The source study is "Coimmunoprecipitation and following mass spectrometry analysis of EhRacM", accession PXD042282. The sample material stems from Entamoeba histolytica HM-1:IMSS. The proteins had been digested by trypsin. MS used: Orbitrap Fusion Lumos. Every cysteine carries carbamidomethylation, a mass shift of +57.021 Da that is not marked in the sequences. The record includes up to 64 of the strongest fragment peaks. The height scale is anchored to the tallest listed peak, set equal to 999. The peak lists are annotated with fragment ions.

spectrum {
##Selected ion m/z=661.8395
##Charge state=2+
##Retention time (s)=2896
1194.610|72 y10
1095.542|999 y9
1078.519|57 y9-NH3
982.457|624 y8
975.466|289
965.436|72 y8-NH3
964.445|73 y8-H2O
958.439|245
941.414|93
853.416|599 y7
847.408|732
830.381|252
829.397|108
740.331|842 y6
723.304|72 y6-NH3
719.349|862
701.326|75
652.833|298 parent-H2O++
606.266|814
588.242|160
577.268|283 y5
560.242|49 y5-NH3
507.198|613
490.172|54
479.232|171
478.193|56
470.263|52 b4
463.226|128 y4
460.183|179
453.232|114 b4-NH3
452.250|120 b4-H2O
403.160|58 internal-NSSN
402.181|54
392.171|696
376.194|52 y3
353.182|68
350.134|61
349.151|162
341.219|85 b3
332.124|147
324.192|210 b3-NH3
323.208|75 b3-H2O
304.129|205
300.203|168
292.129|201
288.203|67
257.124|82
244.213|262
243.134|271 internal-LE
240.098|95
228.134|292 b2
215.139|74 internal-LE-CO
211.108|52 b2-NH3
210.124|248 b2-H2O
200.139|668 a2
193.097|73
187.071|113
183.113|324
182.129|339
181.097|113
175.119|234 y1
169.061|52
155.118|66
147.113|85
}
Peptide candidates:
1) QVLEIYNSSNR (99%)
Modifications: none; Formula: C56H91N17O20; Calculated mass: 1321.6626 Da; Precursor mass error: +1.4 ppm; Backbone bonds with an ion: 9 of 10; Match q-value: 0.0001; Organism: Entamoeba histolytica; Precursor neutral mass: 1321.664 Da
Another precursor seems to contribute: EGYQQLVDGCR, charge 2, m/z 662.80; its peaks: b2 at 187.071 | b3 at 350.134 | y3 at 392.171 | b4 at 478.193 | y4 at 507.198 | y5 at 606.266 | y6 at 719.349 | y7 at 847.408 | y8 at 975.466